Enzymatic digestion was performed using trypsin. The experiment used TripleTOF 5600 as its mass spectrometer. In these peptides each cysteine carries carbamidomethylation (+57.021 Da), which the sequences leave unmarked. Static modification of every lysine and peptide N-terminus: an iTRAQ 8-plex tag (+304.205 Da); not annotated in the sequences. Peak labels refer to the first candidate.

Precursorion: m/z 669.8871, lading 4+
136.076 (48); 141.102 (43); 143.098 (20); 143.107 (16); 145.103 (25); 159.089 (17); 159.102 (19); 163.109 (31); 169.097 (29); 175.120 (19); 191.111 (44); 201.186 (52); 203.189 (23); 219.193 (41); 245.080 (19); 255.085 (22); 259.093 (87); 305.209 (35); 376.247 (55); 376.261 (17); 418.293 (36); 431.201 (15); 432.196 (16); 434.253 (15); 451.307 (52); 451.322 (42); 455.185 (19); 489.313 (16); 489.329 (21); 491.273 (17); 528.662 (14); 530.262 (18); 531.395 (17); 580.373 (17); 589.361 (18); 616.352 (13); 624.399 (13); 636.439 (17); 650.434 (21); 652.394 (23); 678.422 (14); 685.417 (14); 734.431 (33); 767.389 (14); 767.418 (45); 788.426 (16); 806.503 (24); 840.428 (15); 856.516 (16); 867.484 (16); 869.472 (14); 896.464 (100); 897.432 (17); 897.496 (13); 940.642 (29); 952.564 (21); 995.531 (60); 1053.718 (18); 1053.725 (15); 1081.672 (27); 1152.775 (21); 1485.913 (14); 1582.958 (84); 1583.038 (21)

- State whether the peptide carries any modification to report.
  No modification to report.

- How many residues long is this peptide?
  Residue count: 16.

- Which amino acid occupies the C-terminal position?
  K (lysine).

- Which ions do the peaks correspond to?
  451.322: y1; 940.642: y3; 1053.725: y4; 1152.775: y5; 1485.913: y8; 1582.958: y9; 376.247: b1; 489.329: b2; 652.394: b3; 767.418: b4; 896.464: b5; 995.531: b6; 624.399: a3; 530.262: int(PAFDV); 136.076: immonium Y; 305.209: tag ion

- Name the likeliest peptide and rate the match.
  ALYDEVVPAFDVLGKK
Estimated confidence: 0.99

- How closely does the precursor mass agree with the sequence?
  The deviation from the calculated m/z of 669.8989 is -17.7 ppm.

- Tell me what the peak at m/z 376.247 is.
  The ion observed at m/z 376.247 is b1. It represents the first residue (A), charge 1+.